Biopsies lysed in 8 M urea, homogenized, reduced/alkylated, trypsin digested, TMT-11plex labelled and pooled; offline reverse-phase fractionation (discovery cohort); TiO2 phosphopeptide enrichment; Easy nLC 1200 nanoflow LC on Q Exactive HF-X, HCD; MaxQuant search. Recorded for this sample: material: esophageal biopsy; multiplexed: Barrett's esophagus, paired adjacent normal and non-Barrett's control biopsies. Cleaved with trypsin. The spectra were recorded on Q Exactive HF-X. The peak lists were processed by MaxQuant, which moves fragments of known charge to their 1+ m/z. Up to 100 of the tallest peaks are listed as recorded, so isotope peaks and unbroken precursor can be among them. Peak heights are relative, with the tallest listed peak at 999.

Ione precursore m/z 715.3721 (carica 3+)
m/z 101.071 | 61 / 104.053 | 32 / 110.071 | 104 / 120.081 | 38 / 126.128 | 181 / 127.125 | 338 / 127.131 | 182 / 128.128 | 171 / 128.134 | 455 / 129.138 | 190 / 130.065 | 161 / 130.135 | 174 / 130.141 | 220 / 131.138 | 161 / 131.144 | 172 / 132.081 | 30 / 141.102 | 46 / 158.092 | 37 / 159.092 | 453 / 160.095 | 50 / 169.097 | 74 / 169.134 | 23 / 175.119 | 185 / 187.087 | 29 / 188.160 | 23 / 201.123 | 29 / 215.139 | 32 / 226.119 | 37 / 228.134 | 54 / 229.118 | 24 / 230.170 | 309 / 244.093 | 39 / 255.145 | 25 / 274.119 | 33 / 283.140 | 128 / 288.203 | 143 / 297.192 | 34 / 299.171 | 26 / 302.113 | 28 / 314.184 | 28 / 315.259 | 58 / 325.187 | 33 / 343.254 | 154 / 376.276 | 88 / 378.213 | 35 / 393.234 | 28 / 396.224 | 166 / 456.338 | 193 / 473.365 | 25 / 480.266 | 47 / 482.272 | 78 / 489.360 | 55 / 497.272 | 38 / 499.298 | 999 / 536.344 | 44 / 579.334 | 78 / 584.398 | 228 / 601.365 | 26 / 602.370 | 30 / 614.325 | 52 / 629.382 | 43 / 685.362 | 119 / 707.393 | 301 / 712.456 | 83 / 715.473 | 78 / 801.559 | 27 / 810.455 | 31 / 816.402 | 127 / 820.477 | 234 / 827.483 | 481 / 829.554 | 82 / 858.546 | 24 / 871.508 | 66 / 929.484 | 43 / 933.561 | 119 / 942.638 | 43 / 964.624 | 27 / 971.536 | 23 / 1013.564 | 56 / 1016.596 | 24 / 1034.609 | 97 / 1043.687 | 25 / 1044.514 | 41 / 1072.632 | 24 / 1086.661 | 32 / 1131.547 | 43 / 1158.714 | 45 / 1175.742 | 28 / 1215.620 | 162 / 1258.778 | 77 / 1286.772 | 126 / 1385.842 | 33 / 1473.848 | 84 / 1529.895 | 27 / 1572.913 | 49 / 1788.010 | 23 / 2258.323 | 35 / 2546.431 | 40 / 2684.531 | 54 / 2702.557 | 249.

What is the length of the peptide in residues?
It has 17 residues.

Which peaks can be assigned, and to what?
y1 (175.119) | y5 (499.298) | y6 (614.325) | y7 (685.362) | y8 (816.402) | y9 (929.484) | y10 (1044.514) | y11 (1131.547) | b1 (343.254) | b2 (456.338) | b3 (584.398) | b4 (712.456) | b5 (827.483) | b6 (1013.564) | b8 (1215.620) | y1-NH3 (158.092) | y3-NH3 (314.184) | y5-NH3 (482.272) | b5-NH3 (810.455) | a1 (315.259) | internal PA-CO (141.102) | internal PA (169.097) | internal DL-CO (201.123) | internal PAG (226.119) | internal AGV (228.134) | internal DL (229.118) | internal QD (244.093) | internal WS (274.119) | internal DW (302.113) | internal PAGV (325.187) | imm. Q (101.071) | imm. M (104.053) | imm. W (159.092) | intact tag (230.170) | reporter (126.128) | reporter (127.125) | reporter (127.131) | reporter (128.128) | reporter (128.134) | reporter (129.138) | reporter (130.135) | reporter (130.141) | reporter (131.138) | reporter (131.144) | imm. W 13C (160.095)

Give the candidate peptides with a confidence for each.
* [TMT6plex]-ILQQDWSDLMADPAGVR (confident)

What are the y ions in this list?
y1, y5, y6, y7, y8, y9, y10 and y11.

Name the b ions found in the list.
b1, b2, b3, b4, b5, b6 and b8.

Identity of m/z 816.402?
The ion y8 gives the peak at m/z 816.402; it corresponds to the last 8 residues (MADPAGVR), charge 1+.

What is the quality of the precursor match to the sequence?
The calculated m/z comes out at 715.3718, for an error of +0.5 ppm.